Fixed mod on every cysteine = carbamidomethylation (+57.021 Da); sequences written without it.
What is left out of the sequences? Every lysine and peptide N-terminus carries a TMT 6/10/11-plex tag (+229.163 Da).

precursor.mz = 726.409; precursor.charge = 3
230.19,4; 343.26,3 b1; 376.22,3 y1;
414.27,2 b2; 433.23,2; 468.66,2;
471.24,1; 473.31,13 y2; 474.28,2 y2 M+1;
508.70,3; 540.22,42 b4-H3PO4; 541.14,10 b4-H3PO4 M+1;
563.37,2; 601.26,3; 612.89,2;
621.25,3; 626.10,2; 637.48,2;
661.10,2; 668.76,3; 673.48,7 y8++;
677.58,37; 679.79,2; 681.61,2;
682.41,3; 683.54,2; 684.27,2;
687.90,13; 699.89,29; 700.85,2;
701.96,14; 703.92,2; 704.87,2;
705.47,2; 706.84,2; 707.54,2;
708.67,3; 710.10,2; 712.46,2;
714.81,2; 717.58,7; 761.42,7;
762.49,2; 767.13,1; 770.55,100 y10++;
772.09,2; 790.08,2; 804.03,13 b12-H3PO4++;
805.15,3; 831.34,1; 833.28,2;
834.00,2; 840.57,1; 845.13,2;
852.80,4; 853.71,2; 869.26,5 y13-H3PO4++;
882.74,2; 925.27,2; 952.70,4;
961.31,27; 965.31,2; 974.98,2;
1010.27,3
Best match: LAGS[+79.9663]PPGSGQWKPK (confident)
Modified residues: phosphorylation on S4; Molecular formula: C88[13C]12H161N21[15N]3O27P; Intensity explained: 46%; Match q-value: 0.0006; Protein: Taperin (TPRN, Q4KMQ1); Species: Homo sapiens; Precursor neutral mass: 2176.205 Da; Order not shown by the fragments: G3-S4, G7-K12

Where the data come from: Sample: Homo sapiens. Conditions of this sample: strain: HEK293T; material: cells; extract: phosphopeptide enrichment (Fe-NTA); fraction: 1. The sample was digested using trypsin. Spectra were recorded on Orbitrap Fusion Lumos using CID fragmentation. Expect fragment mass errors of up to 0.5 m/z.